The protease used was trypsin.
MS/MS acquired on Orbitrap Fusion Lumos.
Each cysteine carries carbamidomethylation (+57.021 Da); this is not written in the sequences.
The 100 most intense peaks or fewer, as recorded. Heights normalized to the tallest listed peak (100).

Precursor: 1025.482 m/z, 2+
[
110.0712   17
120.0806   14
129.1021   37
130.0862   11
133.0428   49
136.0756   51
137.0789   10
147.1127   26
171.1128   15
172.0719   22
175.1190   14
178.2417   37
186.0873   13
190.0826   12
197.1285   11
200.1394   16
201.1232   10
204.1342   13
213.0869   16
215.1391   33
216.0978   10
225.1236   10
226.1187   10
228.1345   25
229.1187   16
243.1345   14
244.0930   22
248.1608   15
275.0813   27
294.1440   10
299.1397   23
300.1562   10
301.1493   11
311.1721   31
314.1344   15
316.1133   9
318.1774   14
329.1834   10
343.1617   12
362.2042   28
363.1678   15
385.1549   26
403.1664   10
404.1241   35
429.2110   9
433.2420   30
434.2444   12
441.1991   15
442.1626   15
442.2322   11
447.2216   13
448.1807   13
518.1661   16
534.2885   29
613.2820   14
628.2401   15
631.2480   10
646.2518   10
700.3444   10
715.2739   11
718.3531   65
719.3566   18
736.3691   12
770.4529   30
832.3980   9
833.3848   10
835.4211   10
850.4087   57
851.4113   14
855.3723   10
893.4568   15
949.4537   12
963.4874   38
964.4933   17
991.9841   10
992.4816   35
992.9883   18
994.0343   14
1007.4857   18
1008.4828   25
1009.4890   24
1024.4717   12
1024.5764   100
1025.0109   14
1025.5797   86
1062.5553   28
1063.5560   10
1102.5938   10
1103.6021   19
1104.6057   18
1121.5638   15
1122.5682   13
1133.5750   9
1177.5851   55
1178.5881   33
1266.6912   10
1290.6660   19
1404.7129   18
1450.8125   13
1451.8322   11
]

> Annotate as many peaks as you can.
- 129.10: y1-H2O
- 130.09: y1-NH3
- 133.04: Imm-C(cam)
- 147.11: y1
- 215.14: a2
- 225.12: b2-H2O
- 243.13: b2
- 248.16: y2
- 343.16: internal NID
- 362.20: y3
- 385.15: b3-H2O
- 403.17: b3
- 404.12: internal CNE
- 433.24: y4
- 434.24: y4 13C
- 442.23: internal NIDV
- 518.17: internal CNEN
- 534.29: y5
- 628.24: b5-H2O
- 646.25: b5
- 718.35: y6-H2O
- 719.36: y6-H2O 13C
- 736.37: y6
- 832.40: y7-H2O
- 833.38: y7-NH3
- 850.41: y7
- 851.41: y7 13C
- 855.37: b7-H2O
- 963.49: y8
- 964.49: y8 13C
- 1062.56: y9
- 1063.56: y9 13C
- 1177.59: y10
- 1178.59: y10 13C
- 1290.67: y11
- 1404.71: y12

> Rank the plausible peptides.
ELCNENIDVINW[Oxidation]TANTK [strong]

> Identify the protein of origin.
Transcription termination/antitermination protein NusA (nusA, A0A0H5AZ70), residues 274 to 290.

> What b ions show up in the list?
b2, b3 and b5.

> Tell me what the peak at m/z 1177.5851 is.
m/z 1177.5851 is identified as y10, representing the last 10 residues (DVINWTANTK), charge 1+.